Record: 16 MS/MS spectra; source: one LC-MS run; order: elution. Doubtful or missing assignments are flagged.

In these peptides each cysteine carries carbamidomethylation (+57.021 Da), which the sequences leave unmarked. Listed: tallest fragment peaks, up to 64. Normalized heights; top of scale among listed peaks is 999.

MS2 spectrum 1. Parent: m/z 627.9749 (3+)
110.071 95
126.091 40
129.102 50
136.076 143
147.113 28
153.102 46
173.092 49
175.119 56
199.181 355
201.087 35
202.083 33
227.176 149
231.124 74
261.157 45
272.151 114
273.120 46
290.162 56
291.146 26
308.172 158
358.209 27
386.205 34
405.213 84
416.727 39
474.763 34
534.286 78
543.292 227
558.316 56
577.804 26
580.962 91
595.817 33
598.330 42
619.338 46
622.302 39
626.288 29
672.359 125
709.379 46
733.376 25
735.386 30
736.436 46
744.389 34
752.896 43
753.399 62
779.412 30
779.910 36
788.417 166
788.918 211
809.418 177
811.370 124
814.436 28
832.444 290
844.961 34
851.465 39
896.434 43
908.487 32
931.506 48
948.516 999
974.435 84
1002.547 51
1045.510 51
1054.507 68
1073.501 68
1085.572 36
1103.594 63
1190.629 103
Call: (+26)-DNRVDANYVHNHVFR
ID confidence: 60%
Runners-up: none in contention
Fragment matches: {"imm. H": 110.071, "imm. Y": 136.076, "y1": 175.119, "y6 2+": 405.213, "y4": 558.316, "y14 3+": 580.962, "p-NH3 3+": 622.302, "b5": 626.288, "y5": 672.359, "y6": 809.418, "b7": 811.370, "y7": 908.487, "b8": 974.435, "a9": 1045.510, "b9": 1073.501}

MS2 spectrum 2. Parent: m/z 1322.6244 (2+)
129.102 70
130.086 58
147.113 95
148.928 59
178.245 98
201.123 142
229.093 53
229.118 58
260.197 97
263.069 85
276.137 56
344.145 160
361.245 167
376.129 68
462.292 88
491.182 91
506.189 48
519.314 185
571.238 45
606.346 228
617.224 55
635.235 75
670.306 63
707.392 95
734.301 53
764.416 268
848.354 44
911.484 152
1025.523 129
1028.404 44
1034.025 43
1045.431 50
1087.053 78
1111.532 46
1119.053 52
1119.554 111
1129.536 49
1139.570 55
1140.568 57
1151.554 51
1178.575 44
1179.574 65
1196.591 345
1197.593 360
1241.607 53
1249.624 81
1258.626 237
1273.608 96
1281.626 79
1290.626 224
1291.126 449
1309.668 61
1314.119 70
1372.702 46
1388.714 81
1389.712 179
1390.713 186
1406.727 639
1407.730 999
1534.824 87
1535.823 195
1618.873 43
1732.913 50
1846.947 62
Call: DIDMSSVN(deam)NMKPIGNNFGTSGTTLK with an M+2 precursor
ID confidence: 50%
Runners-up: DIDMSSVNN(deam)MKPIGNNFGTSGTTLK with an M+2 precursor, probability 40%
Fragment matches under the best match: {"y1-H2O": 129.102, "y1-NH3": 130.086, "y1": 147.113, "a2": 201.123, "internal NN": 229.093, "b2": 229.118, "y2": 260.197, "b3": 344.145, "y3": 361.245, "y4": 462.292, "y5": 519.314, "y6": 606.346, "y7": 707.392, "y8": 764.416, "y9": 911.484, "y10": 1025.523, "y11": 1139.570, "y11 M+1": 1140.568, "y12-H2O": 1178.575, "y12-NH3": 1179.574, "y12": 1196.591, "y12 M+1": 1197.593, "y13": 1309.668, "y14-H2O": 1388.714, "y14-NH3": 1389.712, "y14-NH3 M+1": 1390.713, "y14": 1406.727, "y14 M+1": 1407.730, "y15": 1534.824, "y15 M+1": 1535.823}

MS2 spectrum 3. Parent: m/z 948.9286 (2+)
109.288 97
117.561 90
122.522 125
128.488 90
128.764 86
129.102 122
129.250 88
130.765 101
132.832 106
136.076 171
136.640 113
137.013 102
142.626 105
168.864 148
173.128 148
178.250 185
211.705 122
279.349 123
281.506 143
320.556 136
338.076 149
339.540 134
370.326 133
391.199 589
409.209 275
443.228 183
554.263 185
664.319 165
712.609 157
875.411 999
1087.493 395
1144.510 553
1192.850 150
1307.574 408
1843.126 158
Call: EPLSYYGPDPNGE(me)ETSK
ID confidence: 20%
Runners-up: EPLSYYGPDPNGEE(me)TSK, probability 20%
These differ only in where the modification sits.
Fragment matches under the best match: {"y1-H2O": 129.102, "imm. Y": 136.076, "b4-H2O": 409.209, "y6": 664.319, "y8": 875.411, "y10": 1087.493, "y11": 1144.510, "y12": 1307.574}

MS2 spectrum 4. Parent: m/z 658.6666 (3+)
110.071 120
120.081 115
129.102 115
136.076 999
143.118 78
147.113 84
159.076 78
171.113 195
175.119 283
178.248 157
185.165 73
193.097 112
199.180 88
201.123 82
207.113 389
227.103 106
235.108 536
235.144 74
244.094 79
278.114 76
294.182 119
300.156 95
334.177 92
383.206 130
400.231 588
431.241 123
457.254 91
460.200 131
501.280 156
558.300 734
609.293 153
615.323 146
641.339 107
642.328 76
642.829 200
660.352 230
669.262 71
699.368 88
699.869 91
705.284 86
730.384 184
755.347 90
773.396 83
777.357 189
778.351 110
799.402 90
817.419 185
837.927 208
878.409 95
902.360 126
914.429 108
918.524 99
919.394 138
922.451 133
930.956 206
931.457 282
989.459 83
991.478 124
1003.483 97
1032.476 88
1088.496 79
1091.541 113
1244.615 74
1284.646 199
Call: IGEGGYIN(deam)NHFQLVHFK
ID confidence: 55%
Runners-up: IGEGGYINN(deam)HFQLVHFK, probability 40%
These differ only in where the modification sits.
Fragment matches under the best match: {"imm. H": 110.071, "imm. F": 120.081, "y1-H2O": 129.102, "imm. Y": 136.076, "a2": 143.118, "y1": 147.113, "b2": 171.113, "internal GEG": 244.094, "internal GGY": 278.114, "y2": 294.182, "b3": 300.156, "internal GYI": 334.177, "y3": 431.241, "y10 2+": 642.829, "y11 2+": 699.368, "y11 2+ M+1": 699.869, "y14 2+": 837.927, "y7": 918.524, "y16-NH3 2+": 922.451, "y16 2+": 930.956, "y16 2+ M+1": 931.457, "y10": 1284.646}

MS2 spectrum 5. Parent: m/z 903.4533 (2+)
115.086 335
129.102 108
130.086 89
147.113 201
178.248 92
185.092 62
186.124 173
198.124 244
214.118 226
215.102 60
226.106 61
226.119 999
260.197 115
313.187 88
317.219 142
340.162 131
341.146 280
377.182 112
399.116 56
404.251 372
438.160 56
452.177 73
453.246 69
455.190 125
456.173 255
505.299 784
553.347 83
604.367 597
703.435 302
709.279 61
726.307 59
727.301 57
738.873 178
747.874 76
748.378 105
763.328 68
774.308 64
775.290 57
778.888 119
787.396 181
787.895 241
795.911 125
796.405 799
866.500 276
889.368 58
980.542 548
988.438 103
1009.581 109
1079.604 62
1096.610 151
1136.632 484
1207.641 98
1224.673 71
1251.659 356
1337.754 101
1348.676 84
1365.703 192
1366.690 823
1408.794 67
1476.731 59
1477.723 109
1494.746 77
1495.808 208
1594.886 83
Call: VDPQN(deam)DGVNYVVTSGLK
ID confidence: 80%
Runners-up: VDPQ(deam)NDGVNYVVTSGLK, probability 20%
These differ only in where the modification sits.
Fragment matches under the best match: {"y1-H2O": 129.102, "y1-NH3": 130.086, "y1": 147.113, "internal VN-CO": 186.124, "internal PQ-CO": 198.124, "internal VN": 214.118, "b2": 215.102, "internal PQ": 226.119, "y2": 260.197, "y3": 317.219, "internal DPQ": 341.146, "internal VNY": 377.182, "y4": 404.251, "internal DPQN(deam)": 456.173, "y5": 505.299, "y6": 604.367, "y7": 703.435, "b7-H2O": 709.279, "y14-H2O 2+": 738.873, "y14 2+": 747.874, "y14 2+ M+1": 748.378, "y15-H2O 2+": 787.396, "y15-NH3 2+": 787.895, "y15 2+": 796.405, "y8": 866.500, "y9": 980.542, "y10": 1079.604, "y11": 1136.632, "y12": 1251.659, "y13-H2O": 1348.676, "y13": 1366.690, "y14-H2O": 1476.731, "y14-NH3": 1477.723, "y14": 1494.746}

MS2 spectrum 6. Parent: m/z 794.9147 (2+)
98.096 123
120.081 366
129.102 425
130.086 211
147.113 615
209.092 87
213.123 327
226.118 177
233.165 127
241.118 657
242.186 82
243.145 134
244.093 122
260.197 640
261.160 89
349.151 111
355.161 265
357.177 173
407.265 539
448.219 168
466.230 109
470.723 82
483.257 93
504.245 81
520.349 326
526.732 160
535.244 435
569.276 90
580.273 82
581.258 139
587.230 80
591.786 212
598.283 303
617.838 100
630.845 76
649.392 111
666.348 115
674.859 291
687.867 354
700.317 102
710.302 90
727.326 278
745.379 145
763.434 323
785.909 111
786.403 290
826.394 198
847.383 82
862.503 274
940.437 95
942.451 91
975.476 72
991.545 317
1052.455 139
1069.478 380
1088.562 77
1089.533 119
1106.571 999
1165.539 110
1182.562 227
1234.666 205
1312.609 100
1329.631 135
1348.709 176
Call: (+26)-VDNKDEVNELFIK
ID confidence: 65%
Runners-up: none in contention
Fragment matches: {"a1": 98.096, "imm. F": 120.081, "y1-H2O": 129.102, "y1-NH3": 130.086, "y1": 147.113, "a2": 213.123, "internal LF-CO": 233.165, "b2": 241.118, "y2-H2O": 242.186, "internal NK": 243.145, "internal NE": 244.093, "y2": 260.197, "internal LF": 261.160, "b3": 355.161, "internal NEL": 357.177, "y3": 407.265, "b4-NH3": 466.230, "b8 2+": 470.723, "b4": 483.257, "internal NELF": 504.245, "y4": 520.349, "b9-NH3 2+": 526.732, "b9 2+": 535.244, "b5-H2O": 580.273, "b5-NH3": 581.258, "b10 2+": 591.786, "b5": 598.283, "y10 2+": 617.838, "y5": 649.392, "y11-NH3 2+": 666.348, "y11 2+": 674.859, "b6-NH3": 710.302, "b6": 727.326, "y6": 763.434, "p-H2O 2+": 785.909, "p-NH3 2+": 786.403, "b7": 826.394, "y7": 862.503, "b8": 940.437, "y8": 991.545, "b9-NH3": 1052.455, "b9": 1069.478, "y9-H2O": 1088.562, "y9": 1106.571, "b10-NH3": 1165.539, "b10": 1182.562, "y10": 1234.666, "b11-NH3": 1312.609, "b11": 1329.631, "y11": 1348.709}

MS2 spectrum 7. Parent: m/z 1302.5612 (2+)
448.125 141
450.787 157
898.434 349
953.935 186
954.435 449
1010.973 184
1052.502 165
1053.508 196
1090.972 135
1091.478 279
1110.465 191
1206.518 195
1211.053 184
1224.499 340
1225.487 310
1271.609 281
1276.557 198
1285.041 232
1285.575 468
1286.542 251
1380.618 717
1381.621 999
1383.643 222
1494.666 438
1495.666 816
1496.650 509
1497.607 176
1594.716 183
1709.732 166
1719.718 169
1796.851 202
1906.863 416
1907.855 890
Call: MYECLPTDVN(deam)PACTNEQGYNVK
ID confidence: 70%
Runners-up: none in contention
Fragment matches: {"y17 2+": 954.435, "y18 2+": 1010.973, "y9": 1052.502, "y9 M+1": 1053.508, "y19 2+": 1090.972, "y19 2+ M+1": 1091.478, "b10": 1224.499, "y12": 1380.618, "y12 M+1": 1381.621, "y13": 1495.666, "y14": 1594.716, "y15": 1709.732, "y17": 1907.855}

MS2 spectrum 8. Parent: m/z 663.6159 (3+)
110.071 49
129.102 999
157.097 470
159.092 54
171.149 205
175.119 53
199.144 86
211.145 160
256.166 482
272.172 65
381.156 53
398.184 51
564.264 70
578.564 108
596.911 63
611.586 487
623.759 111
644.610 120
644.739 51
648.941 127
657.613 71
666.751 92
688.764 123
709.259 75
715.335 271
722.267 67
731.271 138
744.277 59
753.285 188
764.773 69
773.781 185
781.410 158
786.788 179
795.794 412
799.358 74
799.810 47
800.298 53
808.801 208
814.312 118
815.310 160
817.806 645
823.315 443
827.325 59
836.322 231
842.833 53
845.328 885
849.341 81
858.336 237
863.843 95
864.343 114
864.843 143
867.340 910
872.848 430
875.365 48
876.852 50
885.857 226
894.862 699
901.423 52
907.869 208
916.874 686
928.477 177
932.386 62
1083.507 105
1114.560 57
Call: GVVVEEFTGTGCPWCPR with a calcium ion in place of two protons (+37.947 Da) (unlocalised)
ID confidence: 90%
Runners-up: none in contention
Fragment matches: {"a2": 129.102, "b2": 157.097, "imm. W": 159.092, "internal VV-CO": 171.149, "y1": 175.119, "internal VV": 199.144, "b3": 256.166, "y2": 272.172, "y14 3+": 578.564, "y15 3+": 611.586, "y16 3+": 644.610, "p-H2O 3+": 657.613, "y5": 715.335, "y12-H2O 2+": 744.277, "y12 2+": 753.285, "y13-H2O 2+": 808.801, "y13 2+": 817.806, "y6-NH3": 858.336, "y14 2+": 867.340, "y6": 875.365, "y15-H2O 2+": 907.869, "y15 2+": 916.874, "y7": 932.386}

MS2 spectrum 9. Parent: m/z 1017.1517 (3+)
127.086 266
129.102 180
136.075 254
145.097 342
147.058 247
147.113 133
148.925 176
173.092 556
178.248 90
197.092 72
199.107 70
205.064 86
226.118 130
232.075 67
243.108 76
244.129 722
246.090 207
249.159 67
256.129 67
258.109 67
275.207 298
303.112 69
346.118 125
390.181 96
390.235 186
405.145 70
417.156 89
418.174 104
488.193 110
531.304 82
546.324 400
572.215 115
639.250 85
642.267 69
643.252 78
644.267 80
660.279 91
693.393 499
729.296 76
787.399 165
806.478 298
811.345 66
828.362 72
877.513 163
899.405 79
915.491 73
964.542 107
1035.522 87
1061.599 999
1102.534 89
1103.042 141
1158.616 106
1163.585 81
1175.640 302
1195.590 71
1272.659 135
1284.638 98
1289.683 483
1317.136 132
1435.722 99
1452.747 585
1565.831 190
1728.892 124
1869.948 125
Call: no peptide assigned

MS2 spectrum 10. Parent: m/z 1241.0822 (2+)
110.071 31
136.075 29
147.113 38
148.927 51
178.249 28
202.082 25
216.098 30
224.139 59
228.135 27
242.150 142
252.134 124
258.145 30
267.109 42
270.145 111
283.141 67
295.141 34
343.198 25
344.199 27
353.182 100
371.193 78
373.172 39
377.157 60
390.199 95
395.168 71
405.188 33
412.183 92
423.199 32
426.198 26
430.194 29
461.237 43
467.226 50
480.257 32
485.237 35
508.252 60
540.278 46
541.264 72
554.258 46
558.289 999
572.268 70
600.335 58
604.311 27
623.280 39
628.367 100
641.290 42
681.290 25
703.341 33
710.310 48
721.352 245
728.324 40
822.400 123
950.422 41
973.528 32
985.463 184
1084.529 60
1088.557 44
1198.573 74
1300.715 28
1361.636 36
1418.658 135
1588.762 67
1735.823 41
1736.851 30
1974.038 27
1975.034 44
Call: (ac)-NLTNSSSFGLGYNVYTYPANEK
ID confidence: 85%
Runners-up: none in contention
Fragment matches: {"imm. Y": 136.075, "y1": 147.113, "internal NS": 202.082, "internal TN": 216.098, "internal GLG": 228.135, "a2": 242.150, "b2-H2O": 252.134, "y2-H2O": 258.145, "b2": 270.145, "internal PAN": 283.141, "a3": 343.198, "b3-H2O": 353.182, "b3": 371.193, "y3-NH3": 373.172, "y3": 390.199, "internal PANE": 412.183, "y4": 461.237, "b4-H2O": 467.226, "b4": 485.237, "y5-H2O": 540.278, "y5-NH3": 541.264, "b5-H2O": 554.258, "y5": 558.289, "b5": 572.268, "b6-H2O": 641.290, "y6-H2O": 703.341, "y6": 721.352, "b7-H2O": 728.324, "y7": 822.400, "b9": 950.422, "y8": 985.463, "y9": 1084.529, "y10": 1198.573, "y11": 1361.636, "y12": 1418.658, "y14": 1588.762, "y15": 1735.823}

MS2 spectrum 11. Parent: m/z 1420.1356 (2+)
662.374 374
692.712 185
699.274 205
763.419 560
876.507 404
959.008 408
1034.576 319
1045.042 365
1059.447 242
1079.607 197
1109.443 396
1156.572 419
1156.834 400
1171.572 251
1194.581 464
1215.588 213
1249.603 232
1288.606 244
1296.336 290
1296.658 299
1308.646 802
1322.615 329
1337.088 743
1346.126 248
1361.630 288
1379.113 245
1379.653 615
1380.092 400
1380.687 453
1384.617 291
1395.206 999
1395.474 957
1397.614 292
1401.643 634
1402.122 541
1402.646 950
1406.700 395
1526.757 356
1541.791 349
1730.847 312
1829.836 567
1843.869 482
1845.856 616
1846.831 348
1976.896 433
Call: FNTANVTDMN(deam)GM(ox)FANCSALTSLDLSK
ID confidence: 70%
Runners-up: FNTANVTDM(ox)N(deam)GMFANCSALTSLDLSK, probability 15%
These differ only in where the modification sits.
Fragment matches under the best match: {"y6": 662.374, "y7": 763.419, "y8": 876.507, "y10": 1034.576, "b10": 1109.443, "y11": 1194.581, "y12": 1308.646, "y14": 1526.757, "y17": 1845.856, "y18": 1976.896}

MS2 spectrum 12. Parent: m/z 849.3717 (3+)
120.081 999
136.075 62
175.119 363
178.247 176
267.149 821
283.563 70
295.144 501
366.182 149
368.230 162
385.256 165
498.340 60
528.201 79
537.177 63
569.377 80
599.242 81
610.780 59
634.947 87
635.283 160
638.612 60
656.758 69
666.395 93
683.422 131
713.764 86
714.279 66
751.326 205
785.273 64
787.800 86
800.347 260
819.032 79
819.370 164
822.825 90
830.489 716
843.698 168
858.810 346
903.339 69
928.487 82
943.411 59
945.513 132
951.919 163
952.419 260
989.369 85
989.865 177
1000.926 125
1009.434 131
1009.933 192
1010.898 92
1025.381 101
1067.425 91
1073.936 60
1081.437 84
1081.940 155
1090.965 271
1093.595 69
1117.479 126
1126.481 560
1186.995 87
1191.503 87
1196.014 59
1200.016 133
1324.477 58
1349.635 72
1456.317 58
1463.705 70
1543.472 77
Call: unidentified

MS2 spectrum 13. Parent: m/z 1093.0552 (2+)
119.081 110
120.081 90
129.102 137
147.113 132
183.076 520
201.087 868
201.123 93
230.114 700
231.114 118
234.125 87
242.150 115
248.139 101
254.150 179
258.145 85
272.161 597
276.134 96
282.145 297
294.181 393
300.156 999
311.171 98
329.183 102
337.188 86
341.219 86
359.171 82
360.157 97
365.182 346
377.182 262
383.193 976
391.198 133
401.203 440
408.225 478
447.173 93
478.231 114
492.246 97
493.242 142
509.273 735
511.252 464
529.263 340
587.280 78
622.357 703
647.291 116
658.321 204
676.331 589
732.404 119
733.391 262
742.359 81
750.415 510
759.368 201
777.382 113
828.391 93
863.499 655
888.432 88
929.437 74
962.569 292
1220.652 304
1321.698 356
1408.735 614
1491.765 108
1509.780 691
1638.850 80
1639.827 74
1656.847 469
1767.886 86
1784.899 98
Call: (ac)-TGVTQFTSTEEVLQLTNFK
ID confidence: 90%
Runners-up: none in contention
Fragment matches: {"imm. F": 120.081, "y1-H2O": 129.102, "y1": 147.113, "b2-H2O": 183.076, "b2": 201.087, "internal VT": 201.123, "internal TQ": 230.114, "internal LQ": 242.150, "internal QF-CO": 248.139, "internal GVT": 258.145, "a3": 272.161, "internal QF": 276.134, "b3-H2O": 282.145, "y2": 294.181, "b3": 300.156, "internal VTQ-H2O": 311.171, "internal VTQ": 329.183, "internal VLQ": 341.219, "internal TQF-H2O": 359.171, "internal TQF": 377.182, "b4-H2O": 383.193, "y3-NH3": 391.198, "b4": 401.203, "y3": 408.225, "internal STEE": 447.173, "internal TQFT": 478.231, "y4-NH3": 492.246, "y4": 509.273, "b5-H2O": 511.252, "b5": 529.263, "y5": 622.357, "b6-H2O": 658.321, "b6": 676.331, "y6-H2O": 732.404, "y6-NH3": 733.391, "y6": 750.415, "b7-H2O": 759.368, "b7": 777.382, "y7": 863.499, "y8": 962.569, "y10": 1220.652, "y11": 1321.698, "y12": 1408.735, "y13-H2O": 1491.765, "y13": 1509.780, "y14-H2O": 1638.850, "y14-NH3": 1639.827, "y14": 1656.847, "y15-NH3": 1767.886, "y15": 1784.899}

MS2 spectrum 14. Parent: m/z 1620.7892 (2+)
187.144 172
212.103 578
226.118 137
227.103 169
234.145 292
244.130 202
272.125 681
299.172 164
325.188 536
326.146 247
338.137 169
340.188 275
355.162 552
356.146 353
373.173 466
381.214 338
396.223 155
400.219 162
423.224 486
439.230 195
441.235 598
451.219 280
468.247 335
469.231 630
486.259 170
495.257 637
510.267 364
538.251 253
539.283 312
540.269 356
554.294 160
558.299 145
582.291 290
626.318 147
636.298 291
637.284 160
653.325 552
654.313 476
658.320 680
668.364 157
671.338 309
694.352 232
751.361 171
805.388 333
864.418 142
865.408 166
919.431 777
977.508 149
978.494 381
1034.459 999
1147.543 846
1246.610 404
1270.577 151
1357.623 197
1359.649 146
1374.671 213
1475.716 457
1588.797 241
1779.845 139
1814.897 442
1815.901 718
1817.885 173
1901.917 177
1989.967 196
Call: QE(me)TIANPNIAGESSPELTQVIDNFYNFSK
ID confidence: 85%
Runners-up: none in contention
Fragment matches: {"internal NP": 212.103, "internal PE": 227.103, "y2": 234.145, "a2": 244.130, "b2": 272.125, "internal IAN": 299.172, "internal PNI": 325.188, "internal NPN": 326.146, "internal PEL": 340.188, "b3-H2O": 355.162, "b3-NH3": 356.146, "b3": 373.173, "y3": 381.214, "internal IANP": 396.223, "internal TIAN": 400.219, "internal NPNI": 439.230, "internal PELT": 441.235, "b4-H2O": 468.247, "b4-NH3": 469.231, "b4": 486.259, "y4": 495.257, "b5-H2O": 539.283, "b5-NH3": 540.269, "internal PNIAGE": 582.291, "b6-H2O": 653.325, "b6-NH3": 654.313, "y5": 658.320, "internal PELTQV": 668.364, "b6": 671.338, "b7-NH3": 751.361, "y6": 805.388, "b8-H2O": 864.418, "b8-NH3": 865.408, "y7": 919.431, "b9-H2O": 977.508, "b9-NH3": 978.494, "y8": 1034.459, "y9": 1147.543, "y10": 1246.610, "y11": 1374.671, "y12": 1475.716, "y13": 1588.797, "y15": 1814.897, "y15 M+1": 1815.901, "y16": 1901.917}

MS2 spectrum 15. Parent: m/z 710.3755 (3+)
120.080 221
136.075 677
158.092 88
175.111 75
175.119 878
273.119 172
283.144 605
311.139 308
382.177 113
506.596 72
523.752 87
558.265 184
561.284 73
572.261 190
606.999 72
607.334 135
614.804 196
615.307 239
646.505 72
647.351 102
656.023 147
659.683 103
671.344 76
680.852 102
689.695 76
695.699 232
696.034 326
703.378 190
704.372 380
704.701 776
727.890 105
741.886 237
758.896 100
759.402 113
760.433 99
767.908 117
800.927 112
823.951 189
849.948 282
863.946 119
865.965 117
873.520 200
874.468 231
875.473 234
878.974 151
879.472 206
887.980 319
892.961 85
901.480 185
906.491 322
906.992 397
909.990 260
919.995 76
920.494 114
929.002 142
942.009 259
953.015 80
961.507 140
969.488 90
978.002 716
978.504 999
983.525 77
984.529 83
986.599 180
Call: unknown

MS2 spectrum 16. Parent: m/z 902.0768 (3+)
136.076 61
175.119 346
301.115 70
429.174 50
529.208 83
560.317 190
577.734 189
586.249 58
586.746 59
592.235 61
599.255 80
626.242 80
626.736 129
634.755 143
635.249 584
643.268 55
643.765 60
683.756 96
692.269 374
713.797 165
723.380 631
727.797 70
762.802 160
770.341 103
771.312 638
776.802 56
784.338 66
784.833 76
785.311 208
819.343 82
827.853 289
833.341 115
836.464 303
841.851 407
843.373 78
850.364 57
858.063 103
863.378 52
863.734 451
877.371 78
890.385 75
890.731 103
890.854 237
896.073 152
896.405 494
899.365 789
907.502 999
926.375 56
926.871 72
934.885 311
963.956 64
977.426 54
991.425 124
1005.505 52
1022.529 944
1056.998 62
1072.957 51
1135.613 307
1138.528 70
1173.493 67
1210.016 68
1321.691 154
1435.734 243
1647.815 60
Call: DGQQYWLQPDNWLDAIYSNALR + a potassium ion in place of a proton (+37.956 Da) (site open)
ID confidence: 45%
Runners-up: DGQQYWLQPDNWIDAIYSNALR, carrying a potassium ion in place of a proton (+37.956 Da) at an undetermined site, probability 45%
The I/L forms fit the peaks equally well.
Fragment matches under the best match: {"imm. Y": 136.076, "y1": 175.119, "b3": 301.115, "b4": 429.174, "y5": 560.317, "b5": 592.235, "y6": 723.380, "y7": 836.464, "y21 3+": 863.734, "p-H2O 3+": 896.073, "p-NH3 3+": 896.405, "y8": 907.502, "y16 2+": 963.956, "y9-NH3": 1005.505, "y9": 1022.529, "y17 2+": 1056.998, "y10": 1135.613, "y18 2+": 1138.528, "y11": 1321.691, "y12": 1435.734}

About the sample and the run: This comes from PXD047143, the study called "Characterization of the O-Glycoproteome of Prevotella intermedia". The sample was sourced from Prevotella intermedia ATCC 25611 = DSM 20706. Sample conditions: strain: ATCC 25611. enzyme=trypsin. Data acquired on Orbitrap Fusion Lumos.